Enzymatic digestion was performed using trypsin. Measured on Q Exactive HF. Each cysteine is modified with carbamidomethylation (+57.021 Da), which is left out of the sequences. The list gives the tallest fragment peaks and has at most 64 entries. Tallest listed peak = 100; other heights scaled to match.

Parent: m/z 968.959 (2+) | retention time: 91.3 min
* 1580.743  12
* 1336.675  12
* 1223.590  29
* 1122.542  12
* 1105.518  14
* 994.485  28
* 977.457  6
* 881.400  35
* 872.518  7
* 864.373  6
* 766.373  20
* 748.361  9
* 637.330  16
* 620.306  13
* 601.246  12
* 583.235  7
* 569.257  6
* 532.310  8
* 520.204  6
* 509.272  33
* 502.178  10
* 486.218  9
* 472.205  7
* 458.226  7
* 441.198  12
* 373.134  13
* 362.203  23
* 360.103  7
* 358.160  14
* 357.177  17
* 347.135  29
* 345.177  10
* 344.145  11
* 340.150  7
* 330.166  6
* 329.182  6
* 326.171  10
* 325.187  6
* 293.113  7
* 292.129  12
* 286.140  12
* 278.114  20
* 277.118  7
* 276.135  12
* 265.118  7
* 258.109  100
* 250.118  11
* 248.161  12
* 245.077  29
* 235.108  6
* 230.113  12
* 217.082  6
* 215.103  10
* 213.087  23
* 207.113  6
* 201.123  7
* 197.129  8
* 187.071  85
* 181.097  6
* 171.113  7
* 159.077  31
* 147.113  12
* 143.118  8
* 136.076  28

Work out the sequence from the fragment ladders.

For the precursor at m/z 968.959 in charge state 2+, the neutral mass is 1935.903 Da.

y series, read from the C-terminus, beginning at water plus a proton (19.018):
y1 147.113: +128.095 = K
y2 248.161: +101.048 = T
y3 362.203: +114.042 = N
y4 509.272: +147.069 = F
y5 637.330: +128.058 = Q
y6 766.373: +129.043 = E
y7 881.400: +115.027 = D
y8 994.485: +113.085 = L/I
y9 1122.542: +128.057 = Q
y10 1223.590: +101.048 = T
y11 1336.675: +113.085 = L/I
y13 1580.743: +244.068 = a gap that fits D + E (order open)
Difference between MH+ and the last y ion: 356.17 = a gap (residues unknown)

The b series is read from the N-terminus and starts from a proton (1.007):
b? 187.071: +186.064 = a gap that fits W, or A + D, or E + G (order open)
b? 258.109: +71.038 = A
b? 357.177: +99.068 = V
b? 472.205: +115.028 = D
b? 601.246: +129.041 = E

Sequence with mass gaps: <gap 186.064>AVDELTQLDEQFNTK. Mass does not tell L from I, so L stands for either.

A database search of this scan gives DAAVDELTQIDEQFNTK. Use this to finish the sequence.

DA weighs 186.064, for the gap of 186.064.
Whole peptide: calculated 1935.906 Da, measured 1935.903.

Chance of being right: 99%
Explained peaks: 258.11 (b3) | 187.07 (b2) | 881.40 (y7) | 509.27 (y4) | 159.08 (a2) | 245.08 (DE internal) | 1223.59 (y10) | 994.49 (y8) | 362.20 (y3) | 766.37 (y6) | 357.18 (b4) | 637.33 (y5) | 358.16 (DEL internal) | 1105.52 (y9-17) | 373.13 (DEQ internal) | 620.31 (y5-17) | 286.14 (AVD internal) | 248.16 (y2) | 1580.74 (y13) | 147.11 (y1) | 601.25 (b6) | 276.14 (QF internal) | 230.11 (a3) | 1122.54 (y9) | 1336.68 (y11) | 344.15 (VDE internal) | 215.10 (VD internal) | 345.18 (y3-17) | 486.22 (QIDE internal) | 748.36 (y6-18) | 143.12 (AV-28 internal) | 171.11 (AV internal) | 340.15 (DEL-18 internal) | 472.21 (b5) | 458.23 (TQID internal) | 583.24 (b6-18) | 217.08 (DE-28 internal) | 520.20 (DEQF internal) | 977.46 (y8-17) | 329.18 (a4) | 864.37 (y7-17)